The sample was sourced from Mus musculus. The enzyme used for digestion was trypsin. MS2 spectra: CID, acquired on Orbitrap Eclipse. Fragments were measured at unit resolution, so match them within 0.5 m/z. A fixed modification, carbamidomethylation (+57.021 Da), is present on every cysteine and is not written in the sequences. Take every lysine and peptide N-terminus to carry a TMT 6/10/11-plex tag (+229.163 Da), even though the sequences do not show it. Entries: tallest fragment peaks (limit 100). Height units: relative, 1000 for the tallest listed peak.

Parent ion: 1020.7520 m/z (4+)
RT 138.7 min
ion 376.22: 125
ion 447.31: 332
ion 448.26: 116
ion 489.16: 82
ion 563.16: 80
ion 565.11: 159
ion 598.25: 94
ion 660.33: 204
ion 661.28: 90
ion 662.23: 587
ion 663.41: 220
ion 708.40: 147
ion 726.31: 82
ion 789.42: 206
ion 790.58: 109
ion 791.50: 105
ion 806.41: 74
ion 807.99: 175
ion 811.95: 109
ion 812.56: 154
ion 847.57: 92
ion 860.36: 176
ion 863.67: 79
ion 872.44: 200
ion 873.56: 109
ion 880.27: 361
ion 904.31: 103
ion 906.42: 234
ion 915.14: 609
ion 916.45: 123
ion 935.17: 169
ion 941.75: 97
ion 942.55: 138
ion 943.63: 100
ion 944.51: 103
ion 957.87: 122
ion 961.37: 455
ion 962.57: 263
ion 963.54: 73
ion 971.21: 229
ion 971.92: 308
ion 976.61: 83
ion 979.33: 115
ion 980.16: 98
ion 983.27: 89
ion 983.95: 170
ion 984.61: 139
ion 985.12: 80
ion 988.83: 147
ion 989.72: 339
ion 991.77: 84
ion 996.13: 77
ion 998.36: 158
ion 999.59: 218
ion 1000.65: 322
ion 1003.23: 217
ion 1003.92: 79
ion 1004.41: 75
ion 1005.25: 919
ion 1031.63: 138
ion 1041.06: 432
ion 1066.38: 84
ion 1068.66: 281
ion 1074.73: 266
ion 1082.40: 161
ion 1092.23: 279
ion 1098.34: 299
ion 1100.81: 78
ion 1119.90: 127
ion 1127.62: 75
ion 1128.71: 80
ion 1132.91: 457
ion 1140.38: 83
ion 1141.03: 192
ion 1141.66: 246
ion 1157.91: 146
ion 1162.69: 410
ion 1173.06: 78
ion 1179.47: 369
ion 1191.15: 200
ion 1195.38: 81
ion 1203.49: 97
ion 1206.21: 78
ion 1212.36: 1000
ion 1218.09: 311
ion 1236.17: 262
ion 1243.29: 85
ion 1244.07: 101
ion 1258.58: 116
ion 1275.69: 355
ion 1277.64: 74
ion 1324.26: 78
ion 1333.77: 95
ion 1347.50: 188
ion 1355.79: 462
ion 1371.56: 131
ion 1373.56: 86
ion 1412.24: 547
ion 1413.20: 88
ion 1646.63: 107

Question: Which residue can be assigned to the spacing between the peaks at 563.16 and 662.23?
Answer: Observed difference: 99.07. Matching residue: valine (V). Residue mass: 99.07.

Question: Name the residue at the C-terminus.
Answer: K = lysine.

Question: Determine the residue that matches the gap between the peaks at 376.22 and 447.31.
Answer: The gap amounts to 71.09; the matching residue is alanine (A) at residue mass 71.04.

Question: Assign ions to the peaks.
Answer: 376.22 (y1 +K) | 447.31 (y2 +A) | 660.33 (y4 +NV) | 789.42 (y5 +E) | 860.36 (y6 +A) | 961.37 (y7 +T) | 1074.73 (y8 +I) | 708.40 (y11++ +HM(ox)G) | 1082.40 (y17++) | 1132.91 (y18++ +T) | 1218.09 (y20++ +GL) | 941.75 (y23+++ +LCD) | 979.33 (y24+++ +I) | 1140.38 (y29+++) | 563.16 (b3 +M(ox)GE) | 662.23 (b4 +V) | 872.44 (b6 +PL) | 1258.58 (b10) | 1371.56 (b11 +L) | 983.95 (b24+++) | 1141.03 (b29+++) | 944.51 (y7-NH3) | 1127.62 (b9-H2O) | 1324.26 (b22-H2O++) | 1646.63 (b13 or b28++) | 448.26 (y2 iso1) | 661.28 (y4 iso1) | 663.41 (b4 iso1) | 790.58 (y5 iso1) | 873.56 (b6 iso1)

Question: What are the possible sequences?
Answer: M(ox)GEVPLADSILCDGLTDAFHNYHM(ox)GITAENVAK (high)

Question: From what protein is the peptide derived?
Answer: Acetyl-CoA acetyltransferase, cytosolic (Acat2, Q8CAY6), residues 137 to 169.

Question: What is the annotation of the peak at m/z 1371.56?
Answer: Peak m/z 1371.56 -> b11: the first 11 residues (MGEVPLADSIL), charge 1+.

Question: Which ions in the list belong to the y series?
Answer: y1, y2, y4, y5, y6, y7, y8, y11, y17, y18, y20, y23, y24 and y29.

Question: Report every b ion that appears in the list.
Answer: b3, b4, b6, b10, b11, b24 and b29.